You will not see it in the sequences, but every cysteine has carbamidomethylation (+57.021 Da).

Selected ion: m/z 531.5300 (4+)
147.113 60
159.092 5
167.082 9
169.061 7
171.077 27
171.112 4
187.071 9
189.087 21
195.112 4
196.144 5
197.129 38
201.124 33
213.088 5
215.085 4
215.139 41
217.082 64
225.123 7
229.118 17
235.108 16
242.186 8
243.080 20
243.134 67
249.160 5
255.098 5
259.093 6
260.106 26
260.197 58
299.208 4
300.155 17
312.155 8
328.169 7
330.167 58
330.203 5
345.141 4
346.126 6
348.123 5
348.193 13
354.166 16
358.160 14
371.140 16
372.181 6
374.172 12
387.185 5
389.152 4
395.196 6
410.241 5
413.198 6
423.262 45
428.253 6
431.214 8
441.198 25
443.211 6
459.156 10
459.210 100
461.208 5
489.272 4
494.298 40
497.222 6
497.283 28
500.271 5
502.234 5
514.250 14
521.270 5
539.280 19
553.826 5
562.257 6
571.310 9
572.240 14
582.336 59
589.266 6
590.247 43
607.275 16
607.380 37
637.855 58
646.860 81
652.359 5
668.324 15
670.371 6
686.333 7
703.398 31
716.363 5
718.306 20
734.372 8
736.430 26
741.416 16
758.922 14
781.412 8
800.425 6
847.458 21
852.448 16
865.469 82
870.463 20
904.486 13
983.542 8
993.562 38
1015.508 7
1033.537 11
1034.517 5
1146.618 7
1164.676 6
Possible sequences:
- TDLEMQIEGLKEELAYLK (99%)
Modifications: none
Chemical formula: C94H155N21O32S
Precursor error: +1.9 ppm
Protein: Keratin, type I cytoskeletal 19 (KRT19, P08727)
Position in protein: 198-215
Order not shown by the fragments: T1-D2
Annotation: b4 (459.210); y7 (865.469); y11 2+ (646.860); internal LE (243.134); b2 (217.082); y1 (147.113); y10 2+ (582.336); y2 (260.197); b3 (330.167); y11-H2O 2+ (637.855); y3 (423.262); b5 (590.247); internal LE-CO (215.139); y4 (494.298); y8 (993.562); y5 (607.380); internal DL-CO (201.124); y12 2+ (703.398); y8 2+ (497.283); y6 (736.430); internal MQ (260.106); b4-H2O (441.198); y7-H2O (847.458); a2 (189.087); b6 (718.306); internal IEG (300.155); internal DL (229.118); internal AY (235.108); internal EMQ-H2O (371.140); internal DLE (358.160); y13-NH3 2+ (758.922); b5-H2O (572.240); internal LAY (348.193); internal LEM (374.172); internal EG (187.071); b3-H2O (312.155); y2-H2O (242.186); a4 (431.214); internal LE-H2O (225.123); internal EG-H2O (169.061); internal EELA (443.211); internal EGLK (428.253); internal EE (259.093); a5 (562.257); internal LKEE (500.271); internal KEE (387.185); internal LEMQ (502.234); y9 2+ (553.826); internal GLK (299.208); internal GL (171.112); internal EMQ (389.152)

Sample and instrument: The biological source of the sample is Homo sapiens. Sample details: material: colon mucosa biopsy (sigmoid); clinical group: healthy control; method: nanoLC C18, Q Exactive Plus, positive DDA, label-free. The sample was digested using trypsin. The technique used to fragment the peptides was HCD.